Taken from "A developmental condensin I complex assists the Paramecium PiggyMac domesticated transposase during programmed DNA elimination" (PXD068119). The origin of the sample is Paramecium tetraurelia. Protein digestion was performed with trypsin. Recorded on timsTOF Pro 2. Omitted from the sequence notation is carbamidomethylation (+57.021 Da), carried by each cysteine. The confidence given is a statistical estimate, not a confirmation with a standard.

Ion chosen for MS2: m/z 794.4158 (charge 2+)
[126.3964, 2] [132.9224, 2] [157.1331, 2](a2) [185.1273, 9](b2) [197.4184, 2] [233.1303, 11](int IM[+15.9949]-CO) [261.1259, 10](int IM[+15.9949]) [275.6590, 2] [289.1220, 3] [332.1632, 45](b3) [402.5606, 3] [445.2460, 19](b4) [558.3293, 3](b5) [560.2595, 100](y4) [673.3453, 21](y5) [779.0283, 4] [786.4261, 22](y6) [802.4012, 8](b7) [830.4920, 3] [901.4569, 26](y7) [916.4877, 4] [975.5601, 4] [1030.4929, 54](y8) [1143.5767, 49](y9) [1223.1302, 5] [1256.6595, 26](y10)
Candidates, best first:
#1 AIM[+15.9949]ILEDIIPQCR | 99%
Modifications: oxidation on M3 | Chemical formula: C68H118N18O21S2 | Precursor mass error: +0.6 ppm | Intensity explained: 92% | Bond coverage: 8 of 12 | From protein: BDBT FKBP like N-terminal domain-containing protein (GSPATT00002579001, A0DQ62) | Protein positions: 245-257